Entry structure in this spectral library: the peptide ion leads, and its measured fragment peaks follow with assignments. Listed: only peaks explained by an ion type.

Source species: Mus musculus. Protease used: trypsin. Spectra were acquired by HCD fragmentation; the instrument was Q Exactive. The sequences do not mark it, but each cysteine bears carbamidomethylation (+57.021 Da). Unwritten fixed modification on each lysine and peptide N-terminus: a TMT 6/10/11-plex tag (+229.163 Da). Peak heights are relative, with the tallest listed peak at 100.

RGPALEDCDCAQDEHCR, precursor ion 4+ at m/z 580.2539
101.071 7 Imm-Q
102.056 7 Imm-E
110.072 35 Imm-H
133.043 33 Imm-C(cam)
175.119 25 y1+
230.170 7 cleaved tag
236.608 11 y3++
262.164 10 b3-NH3++
276.065 7 int(DC)
292.124 10 y4-H2O++
306.195 10 b4++
318.123 6 y2-NH3+
335.150 29 y2+
362.737 18 b5++
427.259 32 b6++
472.209 24 y3+
475.767 9 b7-H2O++
484.772 100 b7++
564.788 16 b8++
583.241 9 y4-H2O+
594.357 17 b4-NH3+
601.252 26 y4+
622.301 67 b9++
707.441 10 b5-NH3+
716.279 19 y5+
827.311 9 y6-NH3+
844.336 9 y6+
Probability correct: 0.99